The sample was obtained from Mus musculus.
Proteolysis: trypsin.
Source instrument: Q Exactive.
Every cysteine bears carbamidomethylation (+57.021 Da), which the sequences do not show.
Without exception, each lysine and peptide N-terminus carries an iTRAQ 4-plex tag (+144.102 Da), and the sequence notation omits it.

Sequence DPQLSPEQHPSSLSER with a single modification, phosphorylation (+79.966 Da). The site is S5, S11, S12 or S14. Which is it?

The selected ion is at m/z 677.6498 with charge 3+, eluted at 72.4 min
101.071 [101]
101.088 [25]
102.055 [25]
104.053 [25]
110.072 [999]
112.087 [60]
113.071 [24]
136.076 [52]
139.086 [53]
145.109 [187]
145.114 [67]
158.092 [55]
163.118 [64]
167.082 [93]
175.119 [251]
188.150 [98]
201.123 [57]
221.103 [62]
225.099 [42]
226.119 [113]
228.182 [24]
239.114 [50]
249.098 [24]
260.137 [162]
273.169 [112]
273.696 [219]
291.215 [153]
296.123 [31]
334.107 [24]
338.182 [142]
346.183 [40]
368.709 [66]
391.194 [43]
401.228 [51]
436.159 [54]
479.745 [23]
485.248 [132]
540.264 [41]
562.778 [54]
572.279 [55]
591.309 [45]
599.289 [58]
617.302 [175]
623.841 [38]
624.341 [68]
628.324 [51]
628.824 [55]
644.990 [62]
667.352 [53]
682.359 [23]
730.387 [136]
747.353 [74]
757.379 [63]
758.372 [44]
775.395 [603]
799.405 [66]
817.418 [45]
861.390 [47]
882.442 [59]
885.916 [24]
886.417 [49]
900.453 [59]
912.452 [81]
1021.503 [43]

The answer is S5, corresponding to DPQLS(+79.97)PEQHPSSLSER. The assignment to S5 agrees with y7 at 775.395 and y8 at 912.452, while the assignment to S11 does not. Take y5 at 591.309, y7 at 775.395 and y8 at 912.452: this evidence fits S5 and not S12. The modification must be on S5, not on S14, to fit y5 at 591.309, y7 at 775.395 and y8 at 912.452.

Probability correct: 99%
Assigned peaks: immonium H 110.072, y7 775.395, y1 175.119, intact tag 145.109, b1 260.137, b3 485.248, internal PQ 226.119, immonium Q 101.071, y8 912.452, y7-H2O 757.379, parent-H3PO4 3+ 644.990, immonium R-NH3 112.087, internal SL 201.123, y1-NH3 158.092, b5-H3PO4 667.352, y5 591.309, y7-NH3 758.372, b8-H3PO4 1021.503, y3 391.194, immonium E 102.055